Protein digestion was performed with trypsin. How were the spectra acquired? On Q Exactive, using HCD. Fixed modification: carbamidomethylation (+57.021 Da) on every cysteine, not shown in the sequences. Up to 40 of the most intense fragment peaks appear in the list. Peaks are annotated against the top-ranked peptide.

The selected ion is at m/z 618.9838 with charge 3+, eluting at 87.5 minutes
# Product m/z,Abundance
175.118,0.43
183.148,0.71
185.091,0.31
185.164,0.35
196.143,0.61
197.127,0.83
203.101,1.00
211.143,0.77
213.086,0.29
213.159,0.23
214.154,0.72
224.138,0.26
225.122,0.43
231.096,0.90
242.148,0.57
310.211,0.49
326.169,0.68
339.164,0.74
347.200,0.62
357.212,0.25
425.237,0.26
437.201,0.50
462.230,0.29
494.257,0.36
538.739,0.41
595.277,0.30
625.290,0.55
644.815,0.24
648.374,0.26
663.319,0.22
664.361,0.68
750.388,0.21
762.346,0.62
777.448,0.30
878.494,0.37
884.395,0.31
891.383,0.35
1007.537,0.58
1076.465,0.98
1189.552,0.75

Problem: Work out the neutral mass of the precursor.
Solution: Applying (m/z − 1.00728) × 3 yields 1853.930 Da.

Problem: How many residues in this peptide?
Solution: Residues: 16.

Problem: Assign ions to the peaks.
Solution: 175.118 y1 +R | 347.200 y3 +TA | 462.230 y4 +D | 625.290 y5 +Y | 762.346 y6 +H | 891.383 y7 +E | 1076.465 y9 +GQ | 538.739 y9++ | 1189.552 y10 +I | 595.277 y10++ | 644.815 y11++ +V | 242.148 b2 +QL | 224.138 b2-H2O | 225.122 b2-NH3 | 339.164 b3-H2O | 437.201 b4-NH3 | 648.374 b6-H2O | 214.154 a2 | 183.148 int(PL-CO) | 185.091 int(DP-CO) | 185.164 int(LV-CO) | 211.143 int(PL) | 213.086 int(DP) | 213.159 int(LV) | 310.211 int(PLV) | 326.169 int(LDP) | 425.237 int(DPLV)

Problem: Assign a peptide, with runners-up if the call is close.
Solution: {"QLDPLVIGQEHYDTAR": "99%"}